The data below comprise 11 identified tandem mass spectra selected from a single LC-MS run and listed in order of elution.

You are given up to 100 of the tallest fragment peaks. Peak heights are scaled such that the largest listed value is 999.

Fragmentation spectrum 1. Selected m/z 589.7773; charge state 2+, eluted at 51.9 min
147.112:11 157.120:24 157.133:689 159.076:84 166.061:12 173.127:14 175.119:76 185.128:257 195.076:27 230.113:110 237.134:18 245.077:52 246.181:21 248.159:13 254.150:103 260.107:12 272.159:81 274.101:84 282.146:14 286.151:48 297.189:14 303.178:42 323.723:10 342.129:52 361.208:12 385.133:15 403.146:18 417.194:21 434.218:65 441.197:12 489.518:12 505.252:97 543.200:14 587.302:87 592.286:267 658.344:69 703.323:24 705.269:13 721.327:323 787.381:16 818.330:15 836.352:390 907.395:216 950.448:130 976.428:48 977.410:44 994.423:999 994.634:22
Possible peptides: {"AISADESAMQR": "high"}
Error: +0.3 ppm
Ions assigned: 157.133 is a2 | 159.076 is int. SA | 175.119 is y1 | 185.128 is b2 | 245.077 is int. DE | 254.150 is b3-H2O | 260.107 is int. MQ | 272.159 is b3 | 274.101 is int. SAD | 286.151 is y2-NH3 | 303.178 is y2 | 403.146 is int. SADE | 417.194 is y3-NH3 | 434.218 is y3 | 505.252 is y4 | 592.286 is y5 | 703.323 is y6-H2O | 721.327 is y6 | 836.352 is y7 | 907.395 is y8 | 977.410 is y9-NH3 | 994.423 is y9

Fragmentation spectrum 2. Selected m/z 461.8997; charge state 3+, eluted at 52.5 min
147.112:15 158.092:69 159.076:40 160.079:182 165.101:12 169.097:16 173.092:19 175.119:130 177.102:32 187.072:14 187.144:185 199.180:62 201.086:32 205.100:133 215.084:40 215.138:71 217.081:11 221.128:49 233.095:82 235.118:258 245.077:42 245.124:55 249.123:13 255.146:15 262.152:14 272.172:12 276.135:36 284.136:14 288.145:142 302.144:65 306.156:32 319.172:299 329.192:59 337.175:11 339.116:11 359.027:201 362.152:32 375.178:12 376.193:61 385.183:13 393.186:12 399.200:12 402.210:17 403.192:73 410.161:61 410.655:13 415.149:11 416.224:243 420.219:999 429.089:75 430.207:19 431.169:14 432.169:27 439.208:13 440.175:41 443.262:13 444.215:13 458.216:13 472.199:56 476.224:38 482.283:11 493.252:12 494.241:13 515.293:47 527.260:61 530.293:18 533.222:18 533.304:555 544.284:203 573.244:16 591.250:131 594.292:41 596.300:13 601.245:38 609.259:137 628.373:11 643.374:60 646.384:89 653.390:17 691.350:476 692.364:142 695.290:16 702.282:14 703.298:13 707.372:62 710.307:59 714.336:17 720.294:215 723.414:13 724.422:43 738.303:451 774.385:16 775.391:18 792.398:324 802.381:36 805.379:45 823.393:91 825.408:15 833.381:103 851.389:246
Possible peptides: {"HPASTDELITGSR": "high"}
Error: -1.3 ppm
Ions assigned: 158.092 is y1-NH3 | 159.076 is int. AS | 169.097 is int. PA | 175.119 is y1 | 187.144 is int. IT-CO | 215.138 is int. IT | 217.081 is int. TD | 235.118 is b2 | 245.077 is int. DE | 245.124 is y2-NH3 | 262.152 is y2 | 288.145 is b3-H2O | 302.144 is y3-NH3 | 306.156 is b3 | 319.172 is y3 | 375.178 is b4-H2O | 393.186 is b4 | 402.210 is y4-H2O | 403.192 is y4-NH3 | 420.219 is y4 | 476.224 is b5-H2O | 494.241 is b5 | 515.293 is y5-H2O | 533.304 is y5 | 591.250 is b6-H2O | 601.245 is int. PASTDE | 609.259 is b6 | 628.373 is y6-H2O | 646.384 is y6 | 710.307 is a7 | 720.294 is b7-H2O | 738.303 is b7 | 823.393 is a8 | 833.381 is b8-H2O | 851.389 is b8

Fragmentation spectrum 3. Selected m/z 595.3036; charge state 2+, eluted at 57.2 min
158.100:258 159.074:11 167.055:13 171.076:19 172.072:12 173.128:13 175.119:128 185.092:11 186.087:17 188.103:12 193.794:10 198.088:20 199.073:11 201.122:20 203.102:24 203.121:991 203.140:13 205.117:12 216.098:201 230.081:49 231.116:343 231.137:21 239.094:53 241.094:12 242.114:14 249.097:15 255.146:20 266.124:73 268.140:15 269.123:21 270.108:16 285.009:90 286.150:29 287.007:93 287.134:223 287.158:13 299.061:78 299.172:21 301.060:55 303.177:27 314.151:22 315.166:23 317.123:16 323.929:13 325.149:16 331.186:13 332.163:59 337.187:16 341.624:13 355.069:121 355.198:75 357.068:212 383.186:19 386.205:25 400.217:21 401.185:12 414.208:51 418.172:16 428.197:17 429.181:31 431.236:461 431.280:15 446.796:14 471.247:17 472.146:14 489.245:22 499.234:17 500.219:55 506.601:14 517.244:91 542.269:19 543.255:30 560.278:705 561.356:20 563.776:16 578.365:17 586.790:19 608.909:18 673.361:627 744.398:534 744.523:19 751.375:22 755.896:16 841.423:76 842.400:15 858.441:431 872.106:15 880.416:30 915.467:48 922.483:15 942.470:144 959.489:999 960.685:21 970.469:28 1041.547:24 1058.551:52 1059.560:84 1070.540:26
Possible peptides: {"MVTNAIEGAQR": "high"}
Error: +0.5 ppm
Ions assigned: 173.128 is int. VT-CO | 175.119 is y1 | 186.087 is int. NA | 188.103 is int. TN-CO | 198.088 is int. TN-H2O | 201.122 is int. VT | 203.121 is a2 | 216.098 is int. TN | 231.116 is b2 | 269.123 is int. TNA-H2O | 286.150 is y2-NH3 | 287.134 is int. TNA | 299.172 is int. NAI | 303.177 is y2 | 314.151 is b3-H2O | 315.166 is int. VTN | 332.163 is b3 | 337.187 is y6++ | 386.205 is int. VTNA | 400.217 is int. TNAI | 414.208 is y4-NH3 | 428.197 is b4-H2O | 429.181 is b4-NH3 | 431.236 is y4 | 471.247 is y9-H2O++ | 489.245 is a5 | 499.234 is b5-H2O | 500.219 is b5-NH3 | 517.244 is b5 | 542.269 is y5-H2O | 543.255 is y5-NH3 | 560.278 is y5 | 586.790 is p-NH3++ | 673.361 is y6 | 744.398 is y7 | 841.423 is y8-NH3 | 858.441 is y8 | 942.470 is y9-NH3 | 959.489 is y9 | 1058.551 is y10

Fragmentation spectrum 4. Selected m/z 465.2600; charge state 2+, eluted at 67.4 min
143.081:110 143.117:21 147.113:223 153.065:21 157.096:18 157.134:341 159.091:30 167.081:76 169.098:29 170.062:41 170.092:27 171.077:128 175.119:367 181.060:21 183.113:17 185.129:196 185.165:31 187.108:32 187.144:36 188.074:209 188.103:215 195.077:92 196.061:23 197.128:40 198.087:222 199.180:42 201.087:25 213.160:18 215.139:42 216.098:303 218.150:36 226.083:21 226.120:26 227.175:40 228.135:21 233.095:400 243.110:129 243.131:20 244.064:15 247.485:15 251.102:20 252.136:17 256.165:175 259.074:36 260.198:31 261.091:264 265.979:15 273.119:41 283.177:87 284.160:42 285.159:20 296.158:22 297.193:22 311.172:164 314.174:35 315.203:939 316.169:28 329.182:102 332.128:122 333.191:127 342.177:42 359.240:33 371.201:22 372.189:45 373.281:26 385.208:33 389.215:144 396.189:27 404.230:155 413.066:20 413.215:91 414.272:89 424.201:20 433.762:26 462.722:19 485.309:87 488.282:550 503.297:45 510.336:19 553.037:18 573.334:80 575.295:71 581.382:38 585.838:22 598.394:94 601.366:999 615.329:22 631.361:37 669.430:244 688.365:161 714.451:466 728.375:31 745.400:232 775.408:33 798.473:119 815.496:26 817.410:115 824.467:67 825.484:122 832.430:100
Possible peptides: {"MEALAVPAK": "high"}
Error: +0.3 ppm
Ions assigned: 147.113 is y1 | 218.150 is y2 | 233.095 is a2 | 256.165 is int. ALA | 261.091 is b2 | 297.193 is y3-H2O | 314.174 is int. EAL | 315.203 is y3 | 332.128 is b3 | 385.208 is int. EALA | 414.272 is y4 | 485.309 is y5 | 598.394 is y6 | 669.430 is y7 | 798.473 is y8
Probably co-isolated: NTIIVVDR [z=2] - 175.119 is y1 | 216.098 is b2 | 329.182 is b3 | 389.215 is y3 | 488.282 is y4 | 601.366 is y5 | 714.451 is y6 | 815.496 is y7

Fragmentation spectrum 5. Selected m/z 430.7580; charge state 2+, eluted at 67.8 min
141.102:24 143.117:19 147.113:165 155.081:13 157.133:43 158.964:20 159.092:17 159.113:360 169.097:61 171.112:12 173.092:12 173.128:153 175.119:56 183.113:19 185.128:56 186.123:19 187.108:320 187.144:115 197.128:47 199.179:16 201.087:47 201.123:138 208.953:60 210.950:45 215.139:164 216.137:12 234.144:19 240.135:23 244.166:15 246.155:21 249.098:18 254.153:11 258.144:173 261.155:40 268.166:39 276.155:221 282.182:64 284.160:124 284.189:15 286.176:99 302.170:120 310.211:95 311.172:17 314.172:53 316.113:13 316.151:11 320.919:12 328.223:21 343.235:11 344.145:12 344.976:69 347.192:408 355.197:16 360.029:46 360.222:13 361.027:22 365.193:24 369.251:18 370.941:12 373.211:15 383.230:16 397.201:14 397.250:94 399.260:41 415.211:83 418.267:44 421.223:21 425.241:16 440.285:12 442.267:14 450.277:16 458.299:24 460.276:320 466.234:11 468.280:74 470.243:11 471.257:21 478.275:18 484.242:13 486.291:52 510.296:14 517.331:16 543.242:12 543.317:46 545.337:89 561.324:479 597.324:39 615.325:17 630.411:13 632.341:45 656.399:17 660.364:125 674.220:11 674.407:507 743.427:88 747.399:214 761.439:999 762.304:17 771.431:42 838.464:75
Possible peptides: {"VSLTLAEK": "high"}
Error: -0.0 ppm
Ions assigned: 147.113 is y1 | 157.133 is int. LA-CO | 159.113 is a2 | 169.097 is b2-H2O | 173.092 is int. AE-CO | 173.128 is int. SL-CO | 183.113 is int. SL-H2O | 185.128 is int. LA | 187.108 is b2 | 187.144 is int. LT-CO | 197.128 is int. LT-H2O | 201.087 is int. AE | 201.123 is int. SL | 215.139 is int. LT | 258.144 is y2-H2O | 268.166 is int. TLA-H2O | 276.155 is y2 | 282.182 is b3-H2O | 284.160 is int. SLT-H2O | 286.176 is int. TLA | 302.170 is int. SLT | 310.211 is int. LTL-H2O | 314.172 is int. LAE | 328.223 is int. LTL | 347.192 is y3 | 383.230 is b4-H2O | 399.260 is int. LTLA | 442.267 is y4-H2O | 460.276 is y4 | 543.317 is y5-H2O | 561.324 is y5 | 656.399 is y6-H2O | 674.407 is y6 | 743.427 is y7-H2O | 761.439 is y7

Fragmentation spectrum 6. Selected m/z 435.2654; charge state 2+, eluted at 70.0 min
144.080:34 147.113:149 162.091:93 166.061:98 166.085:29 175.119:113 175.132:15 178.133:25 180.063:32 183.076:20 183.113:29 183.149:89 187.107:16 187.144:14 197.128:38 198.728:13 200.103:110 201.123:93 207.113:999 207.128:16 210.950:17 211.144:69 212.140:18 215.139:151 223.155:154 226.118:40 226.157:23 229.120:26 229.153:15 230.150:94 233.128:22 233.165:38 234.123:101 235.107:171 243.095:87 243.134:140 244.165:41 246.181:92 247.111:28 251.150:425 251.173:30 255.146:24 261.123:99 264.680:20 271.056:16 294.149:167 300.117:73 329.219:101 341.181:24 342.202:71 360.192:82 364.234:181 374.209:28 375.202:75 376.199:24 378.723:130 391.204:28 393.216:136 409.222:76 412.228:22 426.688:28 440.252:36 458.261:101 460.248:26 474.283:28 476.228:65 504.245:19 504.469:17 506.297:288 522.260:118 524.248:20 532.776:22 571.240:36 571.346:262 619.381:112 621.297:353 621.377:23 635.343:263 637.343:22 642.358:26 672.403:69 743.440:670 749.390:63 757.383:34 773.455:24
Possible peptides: {"LHIPYVK": "high"}
Error: -0.9 ppm
Ions assigned: 147.113 is y1 | 223.155 is a2 | 229.153 is y2-NH3 | 246.181 is y2 | 251.150 is b2 | 364.234 is b3 | 378.723 is y6++ | 506.297 is y4 | 619.381 is y5
Probably co-isolated: IEISDKPDFSR [z=3] - 175.119 is y1 | 243.134 is b2 | 409.222 is y3 | 524.248 is y4 | 621.297 is y5 | 749.390 is y6

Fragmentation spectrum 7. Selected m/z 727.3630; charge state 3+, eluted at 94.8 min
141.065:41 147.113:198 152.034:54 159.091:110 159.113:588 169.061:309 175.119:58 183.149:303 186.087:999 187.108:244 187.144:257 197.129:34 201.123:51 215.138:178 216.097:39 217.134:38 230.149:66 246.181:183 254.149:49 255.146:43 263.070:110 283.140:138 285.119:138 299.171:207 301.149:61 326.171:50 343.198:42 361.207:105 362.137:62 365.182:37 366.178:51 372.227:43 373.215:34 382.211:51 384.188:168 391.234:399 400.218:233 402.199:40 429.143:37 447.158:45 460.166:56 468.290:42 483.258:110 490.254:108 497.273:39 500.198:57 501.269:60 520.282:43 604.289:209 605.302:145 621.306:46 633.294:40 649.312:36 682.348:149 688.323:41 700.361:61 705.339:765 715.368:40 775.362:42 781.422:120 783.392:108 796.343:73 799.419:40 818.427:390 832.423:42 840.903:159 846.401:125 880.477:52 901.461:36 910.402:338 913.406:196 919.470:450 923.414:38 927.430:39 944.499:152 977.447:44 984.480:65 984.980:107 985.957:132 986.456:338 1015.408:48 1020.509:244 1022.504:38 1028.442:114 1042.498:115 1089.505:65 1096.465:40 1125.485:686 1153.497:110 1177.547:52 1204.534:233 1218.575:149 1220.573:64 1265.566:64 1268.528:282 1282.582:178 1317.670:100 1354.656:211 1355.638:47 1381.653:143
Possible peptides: {"GQLTGGSVVVDM(+15.99)TTITNEDVK": "high"}
Error: -0.3 ppm
Ions assigned: 147.113 is y1 | 169.061 is b2-NH3 | 186.087 is b2 | 216.097 is int. TGG | 246.181 is y2 | 299.171 is b3 | 301.149 is int. GGSV | 343.198 is y3-H2O | 361.207 is y3 | 362.137 is int. VDM(+15.99) | 372.227 is a4 | 382.211 is b4-H2O | 400.218 is b4 | 460.166 is int. TNED | 490.254 is y4 | 604.289 is y5 | 682.348 is b8-H2O | 700.361 is b8 | 705.339 is y6 | 781.422 is b9-H2O | 818.427 is y7 | 901.461 is y8-H2O | 919.470 is y8 | 1020.509 is y9 | 1218.575 is y11-CH4SO | 1265.566 is y11-NH3 | 1282.582 is y11 | 1381.653 is y12

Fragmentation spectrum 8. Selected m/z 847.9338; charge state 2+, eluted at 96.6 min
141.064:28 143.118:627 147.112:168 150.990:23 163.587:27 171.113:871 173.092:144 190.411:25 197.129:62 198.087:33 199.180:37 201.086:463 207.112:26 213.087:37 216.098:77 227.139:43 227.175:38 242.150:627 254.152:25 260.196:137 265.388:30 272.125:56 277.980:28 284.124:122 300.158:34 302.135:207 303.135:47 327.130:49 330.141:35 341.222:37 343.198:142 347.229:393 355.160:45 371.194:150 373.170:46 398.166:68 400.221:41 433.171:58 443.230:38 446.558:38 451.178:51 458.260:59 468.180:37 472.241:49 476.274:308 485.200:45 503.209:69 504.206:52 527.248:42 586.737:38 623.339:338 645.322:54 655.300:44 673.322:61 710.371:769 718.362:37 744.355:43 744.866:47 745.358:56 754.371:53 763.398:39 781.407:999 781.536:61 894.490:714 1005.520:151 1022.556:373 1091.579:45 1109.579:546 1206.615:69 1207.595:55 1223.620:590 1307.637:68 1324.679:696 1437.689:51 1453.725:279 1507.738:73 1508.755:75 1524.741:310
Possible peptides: {"AVAETNSQLASFESIK": "high"}
Error: +0.5 ppm
Ions assigned: 143.118 is a2 | 147.112 is y1 | 171.113 is b2 | 173.092 is int. AE-CO | 198.087 is int. TN-H2O | 201.086 is int. AE | 216.098 is int. TN | 242.150 is b3 | 260.196 is y2 | 284.124 is int. AET-H2O | 300.158 is int. VAE | 302.135 is int. AET | 330.141 is int. NSQ | 343.198 is a4 | 347.229 is y3 | 371.194 is b4 | 400.221 is int. SQLA | 451.178 is int. SFES | 458.260 is y4-H2O | 472.241 is b5 | 476.274 is y4 | 623.339 is y5 | 645.322 is a7 | 655.300 is b7-H2O | 673.322 is b7 | 710.371 is y6 | 718.362 is y13-H2O++ | 754.371 is y14-NH3++ | 763.398 is y7-H2O | 781.407 is y7 | 894.490 is y8 | 1005.520 is y9-NH3 | 1022.556 is y9 | 1091.579 is y10-H2O | 1109.579 is y10 | 1206.615 is y11-NH3 | 1223.620 is y11 | 1307.637 is y12-NH3 | 1324.679 is y12 | 1453.725 is y13 | 1507.738 is y14-NH3 | 1524.741 is y14

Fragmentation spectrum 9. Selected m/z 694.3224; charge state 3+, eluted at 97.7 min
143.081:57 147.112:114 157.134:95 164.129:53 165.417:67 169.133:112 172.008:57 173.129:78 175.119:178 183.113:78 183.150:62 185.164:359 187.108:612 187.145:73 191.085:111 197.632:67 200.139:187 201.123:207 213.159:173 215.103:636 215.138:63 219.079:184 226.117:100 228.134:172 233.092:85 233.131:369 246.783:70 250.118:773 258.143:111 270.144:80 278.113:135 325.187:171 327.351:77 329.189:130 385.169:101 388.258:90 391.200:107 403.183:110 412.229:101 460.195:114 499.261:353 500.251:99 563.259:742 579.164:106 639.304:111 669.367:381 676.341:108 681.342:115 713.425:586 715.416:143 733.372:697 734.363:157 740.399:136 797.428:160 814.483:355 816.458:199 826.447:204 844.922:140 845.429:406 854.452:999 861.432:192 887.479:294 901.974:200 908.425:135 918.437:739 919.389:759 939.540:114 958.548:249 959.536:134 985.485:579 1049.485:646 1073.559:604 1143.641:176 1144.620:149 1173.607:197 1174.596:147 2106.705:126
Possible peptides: {"QVINDSM(+15.99)DIMGGAGISM(+15.99)GPR": "high"}
Error: +3.2 ppm
Ions assigned: 175.119 is y1 | 200.139 is a2 | 228.134 is b2 | 258.143 is int. GIS | 329.189 is y3 | 412.229 is y4-CH4SO | 499.261 is y5-CH4SO | 563.259 is y5 | 639.304 is y13++ | 669.367 is y7-CH4SO | 676.341 is y6 | 733.372 is y7 | 740.399 is y8-CH4SO | 797.428 is y9-CH4SO | 854.452 is y10-CH4SO | 861.432 is y9 | 918.437 is y10 | 919.389 is b8 | 985.485 is y11-CH4SO | 1049.485 is y11
Probably co-isolated: NYIGMGYHDTITPTVIQR [z=3] - 278.113 is b2 | 391.200 is b3 | 713.425 is y6 | 814.483 is y7 | 1143.641 is y10

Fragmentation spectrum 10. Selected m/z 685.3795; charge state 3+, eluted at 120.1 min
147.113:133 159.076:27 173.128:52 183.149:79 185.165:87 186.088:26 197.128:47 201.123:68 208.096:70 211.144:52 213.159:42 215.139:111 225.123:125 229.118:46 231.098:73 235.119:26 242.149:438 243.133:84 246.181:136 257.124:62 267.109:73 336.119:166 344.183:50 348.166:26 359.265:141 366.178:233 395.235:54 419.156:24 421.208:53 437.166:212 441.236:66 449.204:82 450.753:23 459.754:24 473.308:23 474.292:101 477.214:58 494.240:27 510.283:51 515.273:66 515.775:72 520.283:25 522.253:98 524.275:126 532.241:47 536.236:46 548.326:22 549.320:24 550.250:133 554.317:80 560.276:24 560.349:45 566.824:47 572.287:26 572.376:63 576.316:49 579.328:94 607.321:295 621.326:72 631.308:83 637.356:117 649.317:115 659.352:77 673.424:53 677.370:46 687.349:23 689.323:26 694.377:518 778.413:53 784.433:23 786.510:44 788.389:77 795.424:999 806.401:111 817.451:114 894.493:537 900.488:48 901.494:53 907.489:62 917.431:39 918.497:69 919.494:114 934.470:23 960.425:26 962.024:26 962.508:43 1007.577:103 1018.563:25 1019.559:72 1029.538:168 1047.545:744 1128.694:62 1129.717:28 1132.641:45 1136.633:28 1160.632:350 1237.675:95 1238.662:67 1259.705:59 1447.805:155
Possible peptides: {"LQVEHPITEIVTGYDLVK": "high"}
Error: +3.5 ppm
Ions assigned: 147.113 is y1 | 159.076 is int. TG | 173.128 is int. VT-CO | 183.149 is int. PI-CO | 185.165 is int. IV-CO | 197.128 is int. IT-H2O | 201.123 is int. VT | 211.144 is int. PI | 213.159 is int. IV | 215.139 is int. IT | 225.123 is b2-NH3 | 229.118 is int. VE | 231.098 is int. TE | 235.119 is int. HP | 242.149 is b2 | 243.133 is int. EI | 246.181 is y2 | 267.109 is int. EH | 336.119 is int. GYD | 344.183 is int. ITE | 348.166 is int. VEH-H2O | 359.265 is y3 | 366.178 is int. VEH | 421.208 is int. VTGY | 437.166 is int. TGYD | 441.236 is int. PITE | 449.204 is int. GYDL | 450.753 is b8-H2O++ | 459.754 is b8++ | 474.292 is y4 | 494.240 is int. QVEH | 515.273 is b9-H2O++ | 515.775 is b9-H2O++ iso1 | 524.275 is b9++ | 554.317 is int. PITEI | 579.328 is a5 | 607.321 is b5 | 637.356 is y5 | 687.349 is b6-NH3 | 694.377 is y6 | 795.424 is y7 | 817.451 is b7 | 894.493 is y8 | 900.488 is b8-H2O | 901.494 is b8-H2O iso1 | 918.497 is b8 | 962.508 is y17-NH3++ | 1007.577 is y9 | 1029.538 is b9-H2O | 1047.545 is b9 | 1132.641 is a10 | 1160.632 is b10 | 1237.675 is y11 | 1259.705 is b11 | 1447.805 is y13

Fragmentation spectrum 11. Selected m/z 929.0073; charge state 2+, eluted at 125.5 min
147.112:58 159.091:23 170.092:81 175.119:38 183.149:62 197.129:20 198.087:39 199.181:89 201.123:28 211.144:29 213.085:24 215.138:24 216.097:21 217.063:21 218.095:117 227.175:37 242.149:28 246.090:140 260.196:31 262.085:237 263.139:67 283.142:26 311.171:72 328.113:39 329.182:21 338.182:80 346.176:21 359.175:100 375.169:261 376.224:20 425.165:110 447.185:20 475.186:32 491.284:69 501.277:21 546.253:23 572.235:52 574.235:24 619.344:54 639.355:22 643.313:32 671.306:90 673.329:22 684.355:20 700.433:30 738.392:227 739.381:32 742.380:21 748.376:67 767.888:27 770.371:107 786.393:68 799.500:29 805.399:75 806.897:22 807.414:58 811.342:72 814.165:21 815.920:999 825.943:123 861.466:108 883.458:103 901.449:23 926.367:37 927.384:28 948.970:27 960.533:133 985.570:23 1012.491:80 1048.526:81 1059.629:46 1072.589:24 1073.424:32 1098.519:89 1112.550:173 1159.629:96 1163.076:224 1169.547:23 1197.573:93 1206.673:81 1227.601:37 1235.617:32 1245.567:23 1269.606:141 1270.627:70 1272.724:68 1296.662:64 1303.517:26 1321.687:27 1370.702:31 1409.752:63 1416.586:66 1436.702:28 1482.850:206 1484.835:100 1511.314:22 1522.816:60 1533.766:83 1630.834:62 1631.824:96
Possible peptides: {"IIPPDDFVVLEQGSSLK": "high"}
Error: +3.7 ppm
Ions assigned: 147.112 is y1 | 199.181 is a2 | 227.175 is b2 | 260.196 is y2 | 328.113 is int. PDD | 425.165 is int. PPDD | 491.284 is y5 | 572.235 is int. PPDDF | 619.344 is y6 | 671.306 is int. PPDDFV | 748.376 is y7 | 807.414 is y15-NH3++ | 815.920 is y15++ | 861.466 is y8 | 960.533 is y9 | 1206.673 is y11 | 1321.687 is y12 | 1436.702 is y13 | 1533.766 is y14 | 1630.834 is y15 | 1631.824 is y15 iso1

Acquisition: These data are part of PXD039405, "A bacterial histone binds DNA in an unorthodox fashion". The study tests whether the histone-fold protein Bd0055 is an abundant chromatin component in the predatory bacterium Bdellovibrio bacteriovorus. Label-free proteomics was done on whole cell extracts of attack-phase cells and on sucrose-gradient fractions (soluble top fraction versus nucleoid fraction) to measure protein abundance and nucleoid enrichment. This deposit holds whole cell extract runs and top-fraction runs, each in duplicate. Conditions of this sample: organism: Bdellovibrio bacteriovorus; material: cells; extract: whole cell extract; method: Q Exactive, HCD, 120 min gradient. Proteins were cut into peptides with trypsin. Precursor fragmentation: HCD.